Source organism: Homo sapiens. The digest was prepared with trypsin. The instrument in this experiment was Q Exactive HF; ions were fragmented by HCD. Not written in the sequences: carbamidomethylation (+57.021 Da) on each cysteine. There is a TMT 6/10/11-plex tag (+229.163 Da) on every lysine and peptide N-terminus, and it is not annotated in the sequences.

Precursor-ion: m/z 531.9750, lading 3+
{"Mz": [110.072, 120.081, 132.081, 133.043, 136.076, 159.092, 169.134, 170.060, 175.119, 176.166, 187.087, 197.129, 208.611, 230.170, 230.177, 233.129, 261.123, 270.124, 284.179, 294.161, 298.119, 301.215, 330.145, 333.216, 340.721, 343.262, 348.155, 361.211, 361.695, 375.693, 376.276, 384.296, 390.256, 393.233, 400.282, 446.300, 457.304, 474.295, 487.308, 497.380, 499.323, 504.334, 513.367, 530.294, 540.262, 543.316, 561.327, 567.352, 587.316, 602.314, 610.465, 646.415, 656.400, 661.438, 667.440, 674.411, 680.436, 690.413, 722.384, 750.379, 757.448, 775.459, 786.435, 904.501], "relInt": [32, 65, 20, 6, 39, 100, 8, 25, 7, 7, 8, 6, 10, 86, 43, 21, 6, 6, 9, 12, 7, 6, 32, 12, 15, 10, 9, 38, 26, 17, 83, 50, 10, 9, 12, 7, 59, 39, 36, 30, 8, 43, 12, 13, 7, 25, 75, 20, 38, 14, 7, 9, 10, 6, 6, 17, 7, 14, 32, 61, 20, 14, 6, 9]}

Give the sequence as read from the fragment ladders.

The precursor, m/z 531.9750 with charge state 3+, has neutral mass 1592.903 Da.

y-ion series, C-terminus onward, starting at 19.018 (water plus a proton):
y1 376.276: +357.258 = K(+229.16)
y2 504.334: +128.058 = Q
y3 690.413: +186.079 = W
Taking the last y ion from MH+ leaves 903.50 = a gap, left open

b-ion ladder, read starting at the N-terminus, from a single proton (1.007):
b1 361.211: +360.204 = M with the terminal +229.16
b2 474.295: +113.084 = L/I
b3 561.327: +87.032 = S
b4 674.411: +113.084 = L/I
b5 775.459: +101.048 = T
b6 904.501: +129.042 = E
Beyond the last b ion, up to the whole peptide (MH+, less water): 671.40 = a gap, left open

The spectrum is assigned to MISITEWQK, calculated mass 1592.900 Da. The mass differences alone cannot distinguish L from I.

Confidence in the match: high, 99%
Peaks accounted for:
y1	376.276
y2	504.334
y3	690.413
b1	361.211
b2	474.295
b3	561.327
b4	674.411
b5	775.459
b6	904.501
y2-NH3	487.308
b3-H2O	543.316
b4-H2O	656.400
b5-H2O	757.448
a1	333.216
a2	446.300
a4	646.415
imm. W	159.092
cleaved tag	230.170